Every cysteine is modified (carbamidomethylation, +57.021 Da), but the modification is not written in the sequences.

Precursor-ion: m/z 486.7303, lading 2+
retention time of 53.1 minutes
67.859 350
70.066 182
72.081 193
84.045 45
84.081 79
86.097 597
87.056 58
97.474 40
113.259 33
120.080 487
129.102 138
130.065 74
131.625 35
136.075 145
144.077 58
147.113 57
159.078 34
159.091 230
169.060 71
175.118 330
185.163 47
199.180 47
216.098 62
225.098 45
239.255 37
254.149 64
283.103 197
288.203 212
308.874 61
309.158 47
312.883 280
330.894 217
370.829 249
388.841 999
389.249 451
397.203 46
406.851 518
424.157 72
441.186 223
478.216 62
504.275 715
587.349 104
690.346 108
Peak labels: 84.045 a1+; 86.097 Imm-L/I; 87.056 Imm-N; 159.091 Imm-W; 169.060 b2+; 175.118 y1+; 283.103 b3+; 288.203 y2+; 389.249 y3+; 478.216 parent-NH3++; 504.275 y4+
Putative IDs:
1. [-17.0265]-QGNWDTIR (99%)
Modifications: cyclisation to pyroglutamate on the N-terminus | Elemental formula: C42H61N13O14 | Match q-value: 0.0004 | From protein: EGF-like domain-containing protein (GSPATT00008532001, A0CMN6) | Residues: 102-109 | Protein's organism: Paramecium tetraurelia | Order not shown by the fragments: Q1-G2

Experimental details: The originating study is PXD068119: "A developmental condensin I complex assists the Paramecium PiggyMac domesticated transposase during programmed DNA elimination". Taxonomy: Paramecium tetraurelia. The protein sample was treated with trypsin for digestion. MS instrument: timsTOF Pro 2.